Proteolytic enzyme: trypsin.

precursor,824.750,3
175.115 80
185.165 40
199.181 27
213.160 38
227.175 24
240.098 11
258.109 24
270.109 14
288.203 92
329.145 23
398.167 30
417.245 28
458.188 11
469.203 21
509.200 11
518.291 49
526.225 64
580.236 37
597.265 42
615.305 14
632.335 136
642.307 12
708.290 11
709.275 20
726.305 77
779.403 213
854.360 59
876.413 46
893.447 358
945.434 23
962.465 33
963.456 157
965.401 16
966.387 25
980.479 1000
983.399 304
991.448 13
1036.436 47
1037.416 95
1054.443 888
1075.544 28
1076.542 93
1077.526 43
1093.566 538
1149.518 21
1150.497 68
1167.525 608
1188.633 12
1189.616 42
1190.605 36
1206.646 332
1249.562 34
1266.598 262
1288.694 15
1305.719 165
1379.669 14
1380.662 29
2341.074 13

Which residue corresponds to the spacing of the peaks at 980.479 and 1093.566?
The separation is 113.087, consistent with leucine or isoleucine (L/I) at residue mass 113.084.

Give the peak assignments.
288.203 [y2 +IR], 417.245 [y3 +E], 518.291 [y4 +T], 632.335 [y5 +N], 779.403 [y6 +F], 893.447 [y7 +N], 980.479 [y8 +S], 1093.566 [y9 +L], 1206.646 [y10 +L], 1305.719 [y11 +V], 270.109 [b3 +GPD], 398.167 [b4 +Q], 526.225 [b5 +Q], 597.265 [b6 +A], 726.305 [b7 +E], 854.360 [b8 +Q], 983.399 [b9 +E], 1054.443 [b10 +A], 1167.525 [b11 +I], 1266.598 [b12 +V], 1379.669 [b13 +L], 615.305 [y5-NH3], 876.413 [y7-NH3], 962.465 [y8-H2O], 963.456 [y8-NH3], 1075.544 [y9-H2O], 1076.542 [y9-NH3], 1188.633 [y10-H2O], 1189.616 [y10-NH3], 1288.694 [y11-NH3], 509.200 [b5-NH3], 580.236 [b6-NH3], 708.290 [b7-H2O], 709.275 [b7-NH3], 965.401 [b9-H2O], 966.387 [b9-NH3], 1036.436 [b10-H2O], 1037.416 [b10-NH3], 1149.518 [b11-H2O], 1150.497 [b11-NH3], 1249.562 [b12-NH3], 185.165 [int. IV-CO], 199.181 [int. LL-CO], 213.160 [int. IV], 227.175 [int. LL], 240.098 [int. EQ-H2O], 258.109 [int. EQ], 329.145 [int. QAE], 458.188 [int. AEQE], 469.203 [int. PDQQ]

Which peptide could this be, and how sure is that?
GPDQQAEQEAIVLLSNFNTEIR
Estimated confidence: firm